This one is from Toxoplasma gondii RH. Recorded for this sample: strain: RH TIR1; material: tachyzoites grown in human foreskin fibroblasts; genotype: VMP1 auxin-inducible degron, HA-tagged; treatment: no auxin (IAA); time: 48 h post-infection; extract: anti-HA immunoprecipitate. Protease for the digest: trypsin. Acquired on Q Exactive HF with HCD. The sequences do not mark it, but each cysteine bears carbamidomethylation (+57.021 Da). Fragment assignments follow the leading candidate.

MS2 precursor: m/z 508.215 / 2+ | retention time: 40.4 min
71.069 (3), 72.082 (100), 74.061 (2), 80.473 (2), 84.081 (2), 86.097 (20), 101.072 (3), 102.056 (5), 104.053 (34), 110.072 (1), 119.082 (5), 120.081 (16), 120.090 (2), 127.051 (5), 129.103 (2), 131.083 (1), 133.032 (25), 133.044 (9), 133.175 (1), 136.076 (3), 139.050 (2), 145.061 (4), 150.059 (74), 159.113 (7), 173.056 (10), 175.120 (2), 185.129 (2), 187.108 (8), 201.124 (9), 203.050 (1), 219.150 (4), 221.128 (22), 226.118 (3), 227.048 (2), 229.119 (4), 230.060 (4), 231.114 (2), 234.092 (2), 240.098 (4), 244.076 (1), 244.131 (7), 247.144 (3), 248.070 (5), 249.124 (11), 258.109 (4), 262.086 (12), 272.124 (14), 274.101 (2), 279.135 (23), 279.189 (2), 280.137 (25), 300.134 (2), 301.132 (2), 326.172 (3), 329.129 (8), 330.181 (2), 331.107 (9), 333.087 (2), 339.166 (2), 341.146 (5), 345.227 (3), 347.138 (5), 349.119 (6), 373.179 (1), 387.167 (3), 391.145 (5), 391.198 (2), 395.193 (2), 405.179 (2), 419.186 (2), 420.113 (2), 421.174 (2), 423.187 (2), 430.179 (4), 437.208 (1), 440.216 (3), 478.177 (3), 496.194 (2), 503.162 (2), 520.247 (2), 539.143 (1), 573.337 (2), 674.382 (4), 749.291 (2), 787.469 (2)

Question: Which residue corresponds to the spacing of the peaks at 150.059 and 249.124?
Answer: The residue mass of valine (V) is 99.068, which matches the gap of 99.065.

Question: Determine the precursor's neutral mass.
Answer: Neutral mass: 1014.415 Da; formula: (m/z − 1.00728) × 2.

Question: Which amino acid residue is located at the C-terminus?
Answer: Residue: methionine (M).

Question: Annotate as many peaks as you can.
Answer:
imm(V): 72.082
imm(T): 74.061
imm(M): 104.053
imm(F): 120.081
imm(C(cam)): 133.044
a2: 145.061
y1: 150.059
int SV-CO: 159.113
b2: 173.056
int SV: 187.108
int VF-CO: 219.150
int CS-H2O: 230.060
y2-H2O: 231.114
int TC-CO: 234.092
int TC-H2O: 244.076
a3: 244.131
int VF: 247.144
int CS: 248.070
y2: 249.124
int TC: 262.086
b3: 272.124
int CSV-H2O: 329.129
int TCS-H2O: 331.107
int CSV: 347.138
int TCS: 349.119
a4: 391.198
b4: 419.186
y4-H2O: 478.177
y4: 496.194
b5: 520.247
b7-H2O: 749.291

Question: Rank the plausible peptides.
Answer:
* GDVFTCSVM | 0.98

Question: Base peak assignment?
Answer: The peak at m/z 72.082 belongs to imm(V), i.e. the immonium ion of valine.